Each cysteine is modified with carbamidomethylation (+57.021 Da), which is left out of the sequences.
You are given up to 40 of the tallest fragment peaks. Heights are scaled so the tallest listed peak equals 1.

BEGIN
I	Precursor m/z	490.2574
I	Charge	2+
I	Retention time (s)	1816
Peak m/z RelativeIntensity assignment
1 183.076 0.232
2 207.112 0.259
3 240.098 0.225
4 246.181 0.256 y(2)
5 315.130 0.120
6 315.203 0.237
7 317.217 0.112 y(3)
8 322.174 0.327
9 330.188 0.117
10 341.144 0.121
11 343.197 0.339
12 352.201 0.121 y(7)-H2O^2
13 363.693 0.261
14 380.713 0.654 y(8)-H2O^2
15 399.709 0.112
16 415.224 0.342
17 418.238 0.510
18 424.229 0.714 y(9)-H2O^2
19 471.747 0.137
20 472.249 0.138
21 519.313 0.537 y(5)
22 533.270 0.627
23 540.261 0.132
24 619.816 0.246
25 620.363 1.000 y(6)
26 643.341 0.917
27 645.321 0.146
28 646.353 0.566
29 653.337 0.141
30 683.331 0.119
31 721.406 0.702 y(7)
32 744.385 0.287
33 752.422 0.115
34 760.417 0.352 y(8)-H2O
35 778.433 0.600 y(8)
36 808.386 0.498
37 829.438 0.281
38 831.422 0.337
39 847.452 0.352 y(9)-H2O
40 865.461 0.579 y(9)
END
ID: (carb)-ASGTTTTAVK
ID confidence: near certain
Could also be: -
Mods: carbamylation on the N-terminus
Elemental formula: C39H70N12O17
Mass error: +2.1 ppm
Share of listed intensity explained: 43%
Source protein: S-methyl-5'-thioadenosine phosphorylase (MTAP, Q13126)
Location: 2-11
Precursor neutral mass: 978.500 Da

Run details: In terms of species, the sample is from Homo sapiens. The sample: material: cell lysate tryptic digest; method: 1D RP UHPLC-MS/MS, 240 min gradient. Protein cleavage by trypsin. The data were collected using HCD fragmentation.